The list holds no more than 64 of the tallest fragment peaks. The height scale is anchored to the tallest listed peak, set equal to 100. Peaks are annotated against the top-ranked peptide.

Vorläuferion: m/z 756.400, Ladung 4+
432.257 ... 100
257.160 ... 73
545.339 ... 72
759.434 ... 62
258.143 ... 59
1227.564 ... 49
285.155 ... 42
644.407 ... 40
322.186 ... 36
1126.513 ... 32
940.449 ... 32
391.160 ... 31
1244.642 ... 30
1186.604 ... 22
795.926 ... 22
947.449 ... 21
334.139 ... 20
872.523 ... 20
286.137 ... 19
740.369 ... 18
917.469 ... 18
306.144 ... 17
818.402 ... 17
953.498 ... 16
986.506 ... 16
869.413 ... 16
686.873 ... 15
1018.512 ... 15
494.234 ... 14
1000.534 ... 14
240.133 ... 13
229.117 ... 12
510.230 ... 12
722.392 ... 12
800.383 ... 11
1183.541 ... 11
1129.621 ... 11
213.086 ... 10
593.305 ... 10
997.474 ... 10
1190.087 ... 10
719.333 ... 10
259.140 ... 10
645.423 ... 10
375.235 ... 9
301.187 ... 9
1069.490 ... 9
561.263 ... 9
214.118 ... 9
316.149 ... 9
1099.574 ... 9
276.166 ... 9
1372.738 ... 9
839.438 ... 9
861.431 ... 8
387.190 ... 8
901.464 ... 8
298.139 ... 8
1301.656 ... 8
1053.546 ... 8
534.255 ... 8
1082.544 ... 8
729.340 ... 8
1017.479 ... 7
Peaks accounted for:
* 276.166 = y2 +TR
* 375.235 = y3 +V
* 432.257 = y4 +G
* 545.339 = y5 +L
* 644.407 = y6 +V
* 759.434 = y7 +D
* 872.523 = y8 +I
* 1129.621 = y10 +EQ
* 1244.642 = y11 +D
* 1372.738 = y12 +K
* 686.873 = y12++
* 722.392 = y13++ +A
* 795.926 = y14++ +F
* 953.498 = y17++ +DSI
* 1053.546 = y19++ +TV
* 285.155 = b2 +(cam)-NL
* 561.263 = b4 +FE
* 818.402 = b6 +KE
* 917.469 = b7 +V
* 1018.512 = b8 +T
* 1190.087 = b20++
* 259.140 = y2-NH3
* 1099.574 = b9-H2O
* 257.160 = a2
* 229.117 = int(EV)
* 240.133 = int(EK-H2O)
* 258.143 = int(EK)
* 298.139 = int(TVD-H2O)
* 316.149 = int(TVD)
* 534.255 = int(FEKE)
Match: (cam)-NLFEKEVTVDSIFAKDEQIDVLGVTR (confidence 75%)
Neutral mass: 3021.571 Da

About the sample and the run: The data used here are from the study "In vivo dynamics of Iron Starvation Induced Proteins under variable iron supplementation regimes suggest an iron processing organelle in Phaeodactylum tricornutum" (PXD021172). Sample organism: Phaeodactylum tricornutum. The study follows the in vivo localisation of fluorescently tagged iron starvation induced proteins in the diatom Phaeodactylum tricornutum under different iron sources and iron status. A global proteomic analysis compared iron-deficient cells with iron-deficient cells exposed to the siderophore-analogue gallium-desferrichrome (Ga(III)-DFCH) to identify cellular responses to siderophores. Enzymatic digestion was performed using trypsin. Data were collected on Q Exactive Plus.